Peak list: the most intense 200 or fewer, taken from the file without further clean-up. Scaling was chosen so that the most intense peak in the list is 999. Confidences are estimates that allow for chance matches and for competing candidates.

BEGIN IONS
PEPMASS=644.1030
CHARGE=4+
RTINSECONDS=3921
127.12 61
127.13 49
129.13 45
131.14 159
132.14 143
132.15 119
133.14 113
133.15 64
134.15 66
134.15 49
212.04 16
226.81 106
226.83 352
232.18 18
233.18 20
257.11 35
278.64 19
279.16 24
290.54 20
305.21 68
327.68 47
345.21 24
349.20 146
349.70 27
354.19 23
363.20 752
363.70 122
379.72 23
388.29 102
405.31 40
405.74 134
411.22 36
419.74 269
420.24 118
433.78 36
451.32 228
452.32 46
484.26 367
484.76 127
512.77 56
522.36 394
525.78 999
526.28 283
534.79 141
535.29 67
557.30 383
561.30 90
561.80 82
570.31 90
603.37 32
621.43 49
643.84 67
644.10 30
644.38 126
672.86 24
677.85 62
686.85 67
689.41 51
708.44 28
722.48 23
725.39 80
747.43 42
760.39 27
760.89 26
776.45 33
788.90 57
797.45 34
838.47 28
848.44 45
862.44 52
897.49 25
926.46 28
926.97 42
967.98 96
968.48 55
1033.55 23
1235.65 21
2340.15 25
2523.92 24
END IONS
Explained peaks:
522.36: y2
557.30: y12+++
451.32: y1
131.14: tag reporter
132.14: tag reporter
132.15: tag reporter
133.14: tag reporter
967.98: b14-H2O++
305.21: whole tag
686.85: b9++
134.15: tag reporter
133.15: tag reporter
677.85: b9-H2O++
127.12: tag reporter
788.90: b11++
968.48: b14-H2O++ M+1
862.44: b12++
689.41: b3
134.15: tag reporter
621.43: y3
127.13: tag reporter
452.32: y1 M+1
129.13: tag reporter
926.97: b13++ M+1
257.11: b2
776.45: b4
926.46: b13++
760.39: b10++
760.89: b10++ M+1
345.21: b3++
379.72: b4-H2O++
1033.55: b6
722.48: y4
1235.65: b8
Likeliest peptide: [Acetyl]-VDK[TMTpro]SQETTHFGFQTVAK[TMTpro]
Posterior probability: 99%
Also possible: none
Calculated mass: 2572.3782 Da
Bonds covered: 14 of 16
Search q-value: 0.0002
Observed mass: 2572.383 Da

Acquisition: Digestion enzyme: trypsin. The mass spectrometer was Orbitrap Fusion Lumos.